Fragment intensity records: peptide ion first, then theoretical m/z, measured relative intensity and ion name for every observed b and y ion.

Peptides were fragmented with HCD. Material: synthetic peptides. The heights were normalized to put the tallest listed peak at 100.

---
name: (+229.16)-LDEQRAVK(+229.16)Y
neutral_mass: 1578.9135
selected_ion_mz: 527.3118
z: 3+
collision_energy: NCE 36
mz: [182.081, 343.254, 436.245, 458.281, 471.764, 497.306, 521.298, 539.339, 561.827, 587.324, 619.341, 638.407, 709.445, 715.382, 1041.589]
height: [10, 15, 17, 99, 4, 100, 7, 59, 69, 81, 18, 30, 49, 17, 5]
annotation: ["y1", "b1", "b5 2+", "b2", "b6 2+", "y6 2+", "b7 2+", "y2", "y7 2+", "b3", "y8 2+", "y3", "y4", "b4", "b7"]

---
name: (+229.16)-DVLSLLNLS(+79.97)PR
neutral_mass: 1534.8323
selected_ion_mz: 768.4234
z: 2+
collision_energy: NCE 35
mz: [175.119, 272.172, 345.197, 439.170, 444.266, 557.350, 644.382, 666.297, 757.466, 779.381, 870.550, 984.593, 1092.581, 1097.677]
height: [15, 100, 31, 2, 20, 19, 15, 1, 19, 1, 19, 16, 1, 4]
annotation: ["y1", "y2", "b1", "y3", "b2", "b3", "b4", "y5", "b5", "y6", "b6", "b7", "y9", "b8"]

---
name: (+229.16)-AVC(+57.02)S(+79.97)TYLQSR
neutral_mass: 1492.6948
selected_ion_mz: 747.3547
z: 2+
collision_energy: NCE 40
mz: [175.119, 262.151, 301.207, 390.210, 400.276, 503.294, 560.306, 666.357, 767.405, 991.416]
height: [56, 20, 100, 16, 59, 16, 18, 17, 14, 2]
annotation: ["y1", "y2", "b1", "y3", "b2", "y4", "b3", "y5", "y6", "b6"]

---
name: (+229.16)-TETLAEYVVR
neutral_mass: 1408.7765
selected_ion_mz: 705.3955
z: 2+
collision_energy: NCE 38
mz: [175.119, 274.187, 331.218, 373.256, 460.260, 536.319, 561.308, 665.362, 674.392, 736.399, 745.429, 849.483, 874.472, 950.531, 1037.535, 1079.573, 1136.604, 1235.672]
height: [100, 10, 21, 4, 24, 38, 20, 4, 28, 10, 28, 7, 58, 14, 28, 11, 13, 8]
annotation: ["y1", "y2", "b1", "y3", "b2", "y4", "b3", "y5", "b4", "y6", "b5", "y7", "b6", "y8", "b7", "y9", "b8", "b9"]

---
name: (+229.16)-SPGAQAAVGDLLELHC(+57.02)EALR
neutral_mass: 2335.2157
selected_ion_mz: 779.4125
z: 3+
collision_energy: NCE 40
mz: [175.119, 288.203, 317.202, 359.240, 393.190, 449.732, 471.276, 488.283, 542.314, 570.795, 627.337, 648.313, 670.372, 741.409, 785.372, 812.446, 898.456, 968.536, 1027.499, 1083.563, 1140.583, 1196.647, 1253.667, 1368.694, 1425.715, 1438.774, 1524.784, 1595.821, 1666.858]
height: [48, 8, 40, 21, 27, 4, 64, 16, 92, 3, 6, 54, 100, 70, 65, 87, 58, 8, 63, 50, 48, 9, 27, 12, 46, 4, 13, 6, 5]
annotation: ["y1", "y2", "b1", "y3", "y6 2+", "y7 2+", "b3", "y4", "b4", "y9 2+", "y10 2+", "y5", "b5", "b6", "y6", "b7", "y7", "b9", "y8", "b10", "y9", "b11", "y10", "y11", "y12", "b13", "y13", "y14", "y15"]

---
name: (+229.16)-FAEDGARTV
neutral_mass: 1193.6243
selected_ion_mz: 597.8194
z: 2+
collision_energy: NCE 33
mz: [118.086, 219.134, 375.235, 377.239, 448.276, 488.756, 503.294, 539.280, 577.318, 618.321, 692.345, 747.363, 749.367, 818.400, 820.404]
height: [1, 13, 2, 15, 8, 41, 100, 11, 20, 14, 76, 4, 9, 13, 9]
annotation: ["y1", "y2", "y3", "b1", "b2", "b7 2+", "y5", "b8 2+", "b3", "y6", "b4", "y7", "b5", "y8", "b6"]

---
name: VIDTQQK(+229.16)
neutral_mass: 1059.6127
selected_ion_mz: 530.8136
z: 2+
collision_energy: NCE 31
mz: [213.160, 328.187, 376.276, 504.334, 632.393, 733.441, 848.468]
height: [38, 21, 64, 84, 41, 35, 100]
annotation: ["b2", "b3", "y1", "y2", "y3", "y4", "y5"]

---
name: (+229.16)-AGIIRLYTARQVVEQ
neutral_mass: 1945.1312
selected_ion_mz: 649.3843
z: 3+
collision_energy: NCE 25
mz: [147.076, 276.119, 301.207, 370.753, 375.187, 427.295, 471.313, 508.826, 559.350, 584.397, 594.869, 602.314, 672.919, 823.473, 836.017, 900.538, 930.500, 1206.648]
height: [62, 31, 8, 100, 12, 8, 8, 8, 15, 8, 8, 8, 23, 12, 12, 15, 8, 15]
annotation: ["y1", "y2", "b1", "b5 2+", "y3", "b6 2+", "b3", "b7 2+", "b8 2+", "b4", "b9 2+", "y5", "b10 2+", "y14 2+", "b13 2+", "b14 2+", "y8", "y10"]

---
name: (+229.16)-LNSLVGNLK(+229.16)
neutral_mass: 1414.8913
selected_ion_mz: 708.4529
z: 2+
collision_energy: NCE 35
mz: [343.254, 376.276, 457.297, 489.360, 544.329, 603.403, 657.413, 660.424, 756.482, 759.493, 813.503, 872.577, 927.546, 959.609, 1040.630, 1073.652]
height: [66, 68, 41, 24, 46, 16, 72, 100, 59, 53, 14, 17, 22, 17, 14, 32]
annotation: ["b1", "y1", "b2", "y2", "b3", "y3", "b4", "y4", "b5", "y5", "b6", "y6", "b7", "y7", "b8", "y8"]

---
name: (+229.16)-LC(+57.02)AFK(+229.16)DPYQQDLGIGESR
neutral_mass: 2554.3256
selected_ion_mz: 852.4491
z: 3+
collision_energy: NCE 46
mz: [175.119, 262.151, 343.254, 391.194, 448.215, 503.285, 539.828, 561.299, 574.322, 597.341, 618.321, 645.868, 721.390, 727.399, 731.405, 791.429, 846.432, 912.971, 974.490, 1102.549, 1193.675, 1265.612, 1362.665]
height: [59, 100, 64, 6, 16, 67, 10, 4, 42, 56, 19, 3, 20, 4, 75, 2, 8, 3, 4, 3, 3, 2, 23]
annotation: ["y1", "y2", "b1", "y3", "y4", "b2", "b5 2+", "y5", "b3", "b6 2+", "y6", "b7 2+", "b4", "b8 2+", "y7", "b9 2+", "y8", "b11 2+", "y9", "y10", "b6", "y11", "y12"]

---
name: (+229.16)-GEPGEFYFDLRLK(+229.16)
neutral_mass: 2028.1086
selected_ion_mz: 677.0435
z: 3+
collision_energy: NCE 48
mz: [287.192, 323.234, 376.276, 379.776, 416.234, 489.360, 513.287, 570.308, 592.355, 665.890, 699.351, 758.545, 807.448, 846.419, 873.572, 1009.483, 1271.578, 1330.772, 1459.815]
height: [47, 6, 69, 87, 100, 61, 7, 23, 2, 3, 66, 20, 3, 20, 3, 5, 2, 2, 3]
annotation: ["b1", "y3 2+", "y1", "y4 2+", "b2", "y2", "b3", "b4", "y7 2+", "y8 2+", "b5", "y4", "y11 2+", "b6", "y5", "b7", "b9", "y8", "y9"]